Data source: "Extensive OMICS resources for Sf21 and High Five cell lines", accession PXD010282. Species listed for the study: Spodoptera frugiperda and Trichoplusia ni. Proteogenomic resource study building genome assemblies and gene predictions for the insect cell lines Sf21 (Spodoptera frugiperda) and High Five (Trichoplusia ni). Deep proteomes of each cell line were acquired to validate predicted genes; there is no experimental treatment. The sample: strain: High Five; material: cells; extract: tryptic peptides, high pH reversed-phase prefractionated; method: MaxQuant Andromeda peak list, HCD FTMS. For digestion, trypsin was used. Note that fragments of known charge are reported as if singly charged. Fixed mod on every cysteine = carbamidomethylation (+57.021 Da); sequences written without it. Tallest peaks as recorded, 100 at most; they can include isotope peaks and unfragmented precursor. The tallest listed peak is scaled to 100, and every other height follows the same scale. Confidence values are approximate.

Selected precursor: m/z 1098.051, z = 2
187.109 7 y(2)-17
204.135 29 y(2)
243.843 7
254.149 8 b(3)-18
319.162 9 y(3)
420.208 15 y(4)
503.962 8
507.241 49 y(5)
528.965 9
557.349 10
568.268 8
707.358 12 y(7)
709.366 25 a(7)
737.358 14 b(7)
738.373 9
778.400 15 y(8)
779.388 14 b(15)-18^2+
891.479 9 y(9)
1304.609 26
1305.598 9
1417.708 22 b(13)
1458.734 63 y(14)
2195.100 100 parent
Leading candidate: VTAVDNHPENNLIASISTDGK (0.90)
Theoretical neutral mass: 2194.0866 Da; Cleavages seen: 8 of 20; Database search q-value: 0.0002; Protein: Angio-associated migratory cell protein (LOC113493329, A0A7E5VFK3); Protein positions: 252-272; Taxon: Trichoplusia ni; Observed mass: 2194.087 Da; Residues whose order the peaks leave open: V1-H7, P8-L12, S15-I16, G20-K21